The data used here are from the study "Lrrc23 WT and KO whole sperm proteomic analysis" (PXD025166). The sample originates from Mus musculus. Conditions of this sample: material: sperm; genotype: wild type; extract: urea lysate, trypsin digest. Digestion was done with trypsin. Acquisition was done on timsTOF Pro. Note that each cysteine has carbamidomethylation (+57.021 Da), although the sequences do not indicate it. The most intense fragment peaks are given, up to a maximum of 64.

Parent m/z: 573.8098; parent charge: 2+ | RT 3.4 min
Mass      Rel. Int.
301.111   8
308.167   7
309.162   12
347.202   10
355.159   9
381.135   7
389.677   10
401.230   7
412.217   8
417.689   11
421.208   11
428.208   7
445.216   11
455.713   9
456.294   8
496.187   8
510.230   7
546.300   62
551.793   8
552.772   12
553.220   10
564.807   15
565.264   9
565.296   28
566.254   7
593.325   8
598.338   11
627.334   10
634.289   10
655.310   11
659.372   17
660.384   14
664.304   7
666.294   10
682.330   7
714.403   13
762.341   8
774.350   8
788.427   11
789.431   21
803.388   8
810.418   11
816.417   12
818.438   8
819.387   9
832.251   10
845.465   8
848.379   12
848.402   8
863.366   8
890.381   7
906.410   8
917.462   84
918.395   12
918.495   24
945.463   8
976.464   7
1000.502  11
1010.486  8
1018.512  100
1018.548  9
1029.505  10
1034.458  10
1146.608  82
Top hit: KTEELINSGR (99%)
Mods: none
Elemental formula: C47H83N15O18
Calculated monoisotopic mass: 1145.6041 Da
Error: +0.9 ppm
Cleavages seen: 6 of 9
Protein's organism: Mus musculus
Neutral mass: 1145.605 Da
Residues the ladder does not order: N7-R10
What each peak is: y5 (546.300), y6 +L (659.372), y7 +E (788.427), y8 +E (917.462), y9 +T (1018.512), b6 (714.403), y9-H2O (1000.502), p-H2O^2+ (564.807), p-NH3^2+ (565.296), p (1146.608)